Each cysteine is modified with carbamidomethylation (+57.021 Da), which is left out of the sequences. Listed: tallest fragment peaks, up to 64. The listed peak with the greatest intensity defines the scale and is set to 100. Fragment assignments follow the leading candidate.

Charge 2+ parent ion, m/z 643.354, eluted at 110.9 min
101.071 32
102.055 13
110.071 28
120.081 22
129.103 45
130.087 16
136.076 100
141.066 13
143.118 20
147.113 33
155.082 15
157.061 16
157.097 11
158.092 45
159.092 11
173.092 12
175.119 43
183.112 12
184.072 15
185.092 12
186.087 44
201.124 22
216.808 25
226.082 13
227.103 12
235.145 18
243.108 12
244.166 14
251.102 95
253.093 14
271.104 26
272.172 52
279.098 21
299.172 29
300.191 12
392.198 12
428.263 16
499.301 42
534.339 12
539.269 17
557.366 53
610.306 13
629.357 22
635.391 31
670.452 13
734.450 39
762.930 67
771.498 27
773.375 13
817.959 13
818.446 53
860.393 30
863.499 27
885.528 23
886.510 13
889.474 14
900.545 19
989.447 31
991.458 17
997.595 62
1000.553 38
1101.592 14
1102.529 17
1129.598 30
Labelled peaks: immonium E at 102.055 | y1-H2O at 129.103 | y1-NH3 at 130.087 | y1 at 147.113 | b3-H2O at 184.072 | b4-H2O at 271.104 | y9^2 at 499.301 | y5 at 557.366 | y6 at 670.452 | y7 at 771.498 | y8 at 900.545 | y9 at 997.595
Best hit: GGSSPETLPSLLK
Probability correct: 0.99
Alternative assignments: none close
Monoisotopic mass: 1284.6925 Da
Source protein: Microtubule-actin cross-linking factor 1, isoforms 1/2/3/4/5 (MACF1, Q9UPN3)
Neutral mass: 1284.693 Da
Probable co-eluting peptide: NALESYAFNMK (2+, m/z 644.31): b2 at 186.087 | b3 at 299.172 | y3 at 392.198 | y4 at 539.269 | y5 at 610.306 | y7 at 860.393 | y8 at 989.447 | y9 at 1102.529

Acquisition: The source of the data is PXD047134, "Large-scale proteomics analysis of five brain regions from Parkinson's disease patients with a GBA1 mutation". The sample was taken from Homo sapiens. Tissue lysed in 5% SDS, S-Trap digestion with trypsin, nanoUPLC C18 (T3 HSS) 150 min gradient, Q Exactive HFX, data-dependent acquisition Top20. The sample: material: brain tissue; clinical group: idiopathic Parkinson's disease. Digestion protease: trypsin. Fragmentation technique: HCD.